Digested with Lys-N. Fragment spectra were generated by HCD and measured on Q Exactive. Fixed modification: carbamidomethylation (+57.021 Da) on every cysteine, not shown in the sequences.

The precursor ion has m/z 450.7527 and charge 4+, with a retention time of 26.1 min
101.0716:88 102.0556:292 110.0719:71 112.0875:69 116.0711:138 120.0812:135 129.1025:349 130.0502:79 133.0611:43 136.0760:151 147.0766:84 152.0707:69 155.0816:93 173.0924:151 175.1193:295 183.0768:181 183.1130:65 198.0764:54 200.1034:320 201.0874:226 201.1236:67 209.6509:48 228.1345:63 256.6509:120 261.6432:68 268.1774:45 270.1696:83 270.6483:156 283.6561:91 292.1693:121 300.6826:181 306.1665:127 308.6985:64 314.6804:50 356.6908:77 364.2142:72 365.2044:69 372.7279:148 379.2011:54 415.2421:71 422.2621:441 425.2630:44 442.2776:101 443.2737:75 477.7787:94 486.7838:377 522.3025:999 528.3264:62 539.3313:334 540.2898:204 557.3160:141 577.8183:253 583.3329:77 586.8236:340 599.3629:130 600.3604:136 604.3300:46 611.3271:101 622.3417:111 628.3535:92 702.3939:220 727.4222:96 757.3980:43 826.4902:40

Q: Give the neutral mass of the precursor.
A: That works out to 1798.982 Da: (m/z − 1.00728) × 4.

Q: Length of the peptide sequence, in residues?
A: 16 residues.

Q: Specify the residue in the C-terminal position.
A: Arginine, symbol R.

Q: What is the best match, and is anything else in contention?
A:
1. KRASNAEAEVQALTRR: high

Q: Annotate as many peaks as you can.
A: 175.1193 y1; 308.6985 y5^2; 372.7279 y6^2; 422.2621 y7^2; 486.7838 y8^2; 522.3025 y9^2; 586.8236 y10^2; 622.3417 y11^2; 443.2737 b4; 557.3160 b5; 628.3535 b6; 314.6804 b6^2; 757.3980 b7; 379.2011 b7^2; 415.2421 y3-17; 528.3264 y4-17; 599.3629 y5-17; 727.4222 y6-17; 364.2142 y6-17^2; 826.4902 y7-17; 477.7787 y8-18^2; 577.8183 y10-18^2; 268.1774 b2-17; 425.2630 b4-18; 540.2898 b5-17; 270.6483 b5-17^2; 611.3271 b6-17; 306.1665 b6-17^2; 600.3604 a6; 173.0924 int AE-28; 183.0768 int AE-18; 200.1034 int QA; 201.0874 int AE; 228.1345 int VQ; 442.2776 int ALTR; 101.0716 Imm-Q; 102.0556 Imm-E; 112.0875 Imm-R-17